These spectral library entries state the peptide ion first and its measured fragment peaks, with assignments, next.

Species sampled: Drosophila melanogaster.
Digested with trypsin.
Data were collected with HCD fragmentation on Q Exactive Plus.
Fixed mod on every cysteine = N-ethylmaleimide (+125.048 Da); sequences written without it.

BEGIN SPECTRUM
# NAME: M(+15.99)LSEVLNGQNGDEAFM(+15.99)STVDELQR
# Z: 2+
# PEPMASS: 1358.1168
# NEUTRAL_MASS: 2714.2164
# ProductMz|RelativeIntensity|annotation
233.132|0.32|a2
261.127|0.52|b2
303.177|0.47|y2
316.150|0.19|internal SEV
348.159|0.19|b3
416.262|0.47|y3
459.190|0.27|b4-H2O
477.202|0.61|b4
512.273|0.21|b5-CH4SO
545.304|0.69|y4
548.276|0.30|a5
558.259|0.26|b5-H2O
576.270|0.82|b5
660.332|1.00|y5
689.355|0.35|b6
759.398|0.45|y6
803.400|0.24|b7
860.446|0.39|y7
947.480|0.86|y8
1030.515|0.16|y9-CH4SO
1094.514|0.60|y9
1177.588|0.19|y10-CH4SO
1204.690|0.19|
1241.584|0.80|y10
1312.622|0.50|y11
1317.608|0.18|
1349.607|0.28|precursor-NH3^2
1441.661|0.40|y12
1557.703|0.16|
1613.707|0.51|y14
1727.756|0.72|y15
1848.833|0.23|y17-CH4SO
1877.892|0.18|
1912.837|0.80|y17
1963.870|0.19|
2009.859|0.17|y18-NH3
2026.885|0.53|y18
2027.876|0.89|y18 13C
2122.929|0.18|y19-NH3
2139.961|0.56|y19
END SPECTRUM
Est. probability: 0.99

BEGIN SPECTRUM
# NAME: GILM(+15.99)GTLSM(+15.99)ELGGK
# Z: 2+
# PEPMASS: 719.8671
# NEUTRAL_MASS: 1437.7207
# ProductMz|RelativeIntensity|annotation
110.072|0.20|
120.081|0.18|
129.103|0.33|y1-H2O
136.076|0.26|
143.118|0.42|a2
147.113|0.20|y1
159.113|0.29|
171.113|0.42|b2
175.119|0.19|
180.102|0.41|
187.108|0.21|y2-NH3
187.144|0.15|
197.129|0.15|
200.140|0.17|
204.134|0.17|y2
251.151|0.14|
261.127|0.31|internal LM(+15.99)
261.156|0.43|y3
284.197|0.52|b3
343.161|0.27|
374.240|0.19|y4
569.268|0.18|y11-H2O^2
578.274|0.26|y11^2
602.816|0.20|y12-CH4SO^2
624.758|0.15|
625.810|0.22|y12-H2O^2
634.815|0.37|y12^2
650.318|0.14|y6
655.376|0.17|
673.352|0.16|y7-CH4SO
687.870|0.19|precursor-CH4SO^2
737.350|0.52|y7
850.433|0.29|y8
870.459|0.40|
944.505|0.30|y10-CH4SO
951.480|0.17|y9
990.493|0.14|y10-H2O
1008.504|1.00|y10
1091.542|0.23|y11-CH4SO
1155.538|0.33|y11
END SPECTRUM
Est. probability: 0.99

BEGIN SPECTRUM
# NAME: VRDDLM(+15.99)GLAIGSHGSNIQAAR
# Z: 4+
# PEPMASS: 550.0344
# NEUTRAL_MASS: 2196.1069
# ProductMz|RelativeIntensity|annotation
157.134|0.11|
171.113|0.08|internal GL
175.119|0.20|y1
188.038|0.17|
205.065|0.28|internal M(+15.99)G
242.150|0.08|internal IQ
317.194|0.14|y3
341.680|0.09|
370.191|0.12|
373.679|0.10|b6^2
402.190|0.12|b7^2
412.734|0.12|
426.733|0.06|
435.271|0.09|
444.735|0.07|
445.252|0.16|y4
477.250|0.25|y9^2
486.231|0.20|b4
518.251|0.21|
520.767|0.07|y10^2
534.035|0.14|precursor-CH4SO^4
534.286|0.10|precursor-CH4SO^4 13C
599.316|0.42|b5
605.819|0.51|y12^2
641.337|1.00|y13^2
681.341|0.10|
697.879|0.07|y14^2
726.391|0.35|y15^2
739.374|0.08|b7-CH4SO
746.352|0.12|b6
759.416|0.08|y7
796.367|0.29|
803.373|0.62|b7
816.433|0.38|y8
895.434|0.45|
916.458|0.07|b8
927.443|0.08|
953.493|0.08|y9
987.492|0.11|b9
1097.547|0.13|y11
END SPECTRUM
Est. probability: 0.99

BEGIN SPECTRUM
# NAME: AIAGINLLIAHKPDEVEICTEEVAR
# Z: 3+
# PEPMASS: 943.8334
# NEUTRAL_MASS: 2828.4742
# ProductMz|RelativeIntensity|annotation
211.144|0.20|
226.082|0.18|
243.109|0.55|
313.187|0.45|b4
324.228|0.15|
386.175|0.20|
390.177|0.35|
398.276|0.18|
489.244|0.14|
581.294|0.60|
653.400|0.19|b7
779.402|0.15|
779.908|0.45|
836.452|0.19|
836.953|0.26|
858.779|0.15|y22^3
871.917|0.18|y14^2
882.458|0.30|y23^3
932.411|0.35|y7
940.447|0.26|y15^2
941.029|0.16|b18-NH3^2
941.522|0.61|
975.965|0.45|y16^2
1032.510|0.35|y17^2
1045.502|0.29|y8
1089.048|0.45|y18^2
1145.595|0.15|y19^2
1146.096|0.27|y19^2 13C
1169.625|0.24|
1174.538|0.31|y9
1202.615|0.64|y20^2
1259.658|0.18|
1287.672|0.27|y22^2
1323.186|1.00|y23^2
1402.656|0.15|y11
1557.811|0.24|
1558.813|0.51|
1614.733|0.70|y13
1882.042|0.16|
1883.037|0.21|
END SPECTRUM
Est. probability: 0.99

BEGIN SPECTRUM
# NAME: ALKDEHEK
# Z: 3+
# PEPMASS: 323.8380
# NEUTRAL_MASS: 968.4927
# ProductMz|RelativeIntensity|annotation
69.071|0.08|
70.066|0.45|
72.082|0.13|
74.061|0.19|y1^2
84.045|0.10|E-H2O immonium
84.081|1.00|K-NH3 immonium
86.097|0.74|L/I immonium
97.102|0.09|
97.169|0.10|
101.060|0.13|
102.055|0.10|E immonium
109.102|0.10|
110.072|0.10|H immonium
115.112|0.09|
119.082|0.12|
129.103|0.82|y1-H2O
130.087|0.17|y1-NH3
147.113|0.26|y1
157.134|0.45|a2
172.141|0.09|
175.119|0.19|
192.106|0.10|
230.114|0.11|
230.150|0.10|
258.661|0.11|
262.627|0.11|y4-H2O^2
272.658|0.09|
285.666|0.09|
305.882|0.13|
341.880|0.11|
342.997|0.21|
384.680|0.13|y6-NH3^2
385.220|0.20|
393.193|0.24|y6^2
416.299|0.18|
449.736|0.15|y7^2
456.256|0.14|
459.293|0.12|
513.279|0.10|
657.284|0.28|y5
END SPECTRUM
Est. probability: 0.99